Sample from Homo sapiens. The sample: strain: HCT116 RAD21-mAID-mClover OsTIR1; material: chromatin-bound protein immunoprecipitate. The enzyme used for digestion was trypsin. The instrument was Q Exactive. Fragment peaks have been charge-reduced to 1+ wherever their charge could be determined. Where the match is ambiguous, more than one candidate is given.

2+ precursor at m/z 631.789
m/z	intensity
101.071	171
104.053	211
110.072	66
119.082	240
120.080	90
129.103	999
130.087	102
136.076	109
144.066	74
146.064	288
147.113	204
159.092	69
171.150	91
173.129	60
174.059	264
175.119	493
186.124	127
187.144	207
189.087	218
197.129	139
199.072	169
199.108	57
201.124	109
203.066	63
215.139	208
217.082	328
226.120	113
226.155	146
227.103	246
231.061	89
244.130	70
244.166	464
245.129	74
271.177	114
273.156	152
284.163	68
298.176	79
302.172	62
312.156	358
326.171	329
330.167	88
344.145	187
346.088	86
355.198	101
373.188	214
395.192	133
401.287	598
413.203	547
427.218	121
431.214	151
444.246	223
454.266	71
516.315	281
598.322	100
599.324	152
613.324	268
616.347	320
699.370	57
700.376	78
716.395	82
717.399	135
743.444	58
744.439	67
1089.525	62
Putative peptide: [Acetyl]-MDDDKPFQPK - almost certain, 99%
Intensity explained: 31%
From protein: Zinc finger protein 280C (ZNF280C, Q8ND82)
Position in protein: 1-10
Precursor neutral mass: 1261.563 Da
Order not shown by the fragments: P6-Q8
Fragment annotation: 129.103 y1-H2O; 244.166 y2; 616.347 y5; 146.064 a1; 174.059 b1; 104.053 immonium M; 147.113 y1; 101.071 immonium Q; 599.324 y5-NH3; 226.155 y2-H2O; 130.087 y1-NH3; 355.198 y3-NH3; 120.080 immonium F; 744.439 y6; 1089.525 y9